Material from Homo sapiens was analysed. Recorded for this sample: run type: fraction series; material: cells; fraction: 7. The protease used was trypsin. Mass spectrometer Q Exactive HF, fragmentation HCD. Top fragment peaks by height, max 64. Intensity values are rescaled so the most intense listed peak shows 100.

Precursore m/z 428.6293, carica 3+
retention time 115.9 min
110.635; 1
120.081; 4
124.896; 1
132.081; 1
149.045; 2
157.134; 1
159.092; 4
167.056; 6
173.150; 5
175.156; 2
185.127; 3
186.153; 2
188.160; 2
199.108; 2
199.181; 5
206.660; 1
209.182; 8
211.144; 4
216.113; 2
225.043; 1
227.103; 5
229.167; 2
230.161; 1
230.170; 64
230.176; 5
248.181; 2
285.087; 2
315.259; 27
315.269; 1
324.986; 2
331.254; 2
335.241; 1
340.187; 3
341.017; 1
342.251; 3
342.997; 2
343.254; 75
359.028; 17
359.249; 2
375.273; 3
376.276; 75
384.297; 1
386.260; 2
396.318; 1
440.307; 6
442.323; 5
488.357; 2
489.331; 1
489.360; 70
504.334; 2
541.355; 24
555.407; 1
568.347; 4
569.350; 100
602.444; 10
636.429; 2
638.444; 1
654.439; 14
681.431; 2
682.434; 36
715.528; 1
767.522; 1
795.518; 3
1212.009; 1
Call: [TMT6plex]-LPELLLK[TMT6plex] (good)
Modifications: a TMT 6/10/11-plex tag on the N-terminus and a TMT 6/10/11-plex tag on K7 | Monoisotopic mass: 1282.8630 Da | Share of listed intensity explained: 81% | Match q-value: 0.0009 | Residues whose order the peaks leave open: none
Fragment ions:
199.108  int(PE-CO)
227.103  int(PE)
230.170  whole tag
315.259  a1
340.187  int(PEL)
343.254  b1
359.249  y1-NH3
376.276  y1
440.307  b2
489.360  y2
541.355  a3
569.350  b3
602.444  y3
654.439  a4
682.434  b4
715.528  y4
767.522  a5
795.518  b5